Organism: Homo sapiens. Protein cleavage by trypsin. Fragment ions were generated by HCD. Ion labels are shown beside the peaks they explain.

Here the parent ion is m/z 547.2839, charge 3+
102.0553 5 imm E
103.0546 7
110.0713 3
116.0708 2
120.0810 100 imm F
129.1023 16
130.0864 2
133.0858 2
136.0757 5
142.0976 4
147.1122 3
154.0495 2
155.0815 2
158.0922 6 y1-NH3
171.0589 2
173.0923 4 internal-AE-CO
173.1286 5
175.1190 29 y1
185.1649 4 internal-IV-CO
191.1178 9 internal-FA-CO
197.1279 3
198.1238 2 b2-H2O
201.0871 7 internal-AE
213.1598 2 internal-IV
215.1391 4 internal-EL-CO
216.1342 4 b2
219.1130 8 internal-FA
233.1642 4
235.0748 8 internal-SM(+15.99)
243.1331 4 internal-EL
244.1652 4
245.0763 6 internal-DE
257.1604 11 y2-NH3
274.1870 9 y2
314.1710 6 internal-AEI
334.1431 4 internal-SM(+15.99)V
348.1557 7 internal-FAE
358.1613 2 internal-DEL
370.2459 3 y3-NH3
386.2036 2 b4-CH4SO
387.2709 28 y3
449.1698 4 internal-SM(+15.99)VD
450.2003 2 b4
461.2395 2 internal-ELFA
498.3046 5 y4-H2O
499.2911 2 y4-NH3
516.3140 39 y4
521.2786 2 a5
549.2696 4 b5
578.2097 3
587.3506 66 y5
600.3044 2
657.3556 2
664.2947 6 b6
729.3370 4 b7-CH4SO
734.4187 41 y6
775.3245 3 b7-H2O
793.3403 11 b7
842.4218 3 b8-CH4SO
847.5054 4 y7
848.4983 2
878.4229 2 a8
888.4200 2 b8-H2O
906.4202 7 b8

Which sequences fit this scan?
  SKSM(+15.99)VDELFAEIVR [firm, 98%]

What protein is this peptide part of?
Ras-related protein Rap-2c (RAP2C, Q9Y3L5), residues 149 to 162.

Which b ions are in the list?
b2, b4, b5, b6, b7 and b8.

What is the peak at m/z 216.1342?
m/z 216.1342 is identified as b2, representing the first 2 residues (SK), charge 1+.

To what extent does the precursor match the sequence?
Since the calculated m/z is 547.2835, the error works out to +0.7 ppm.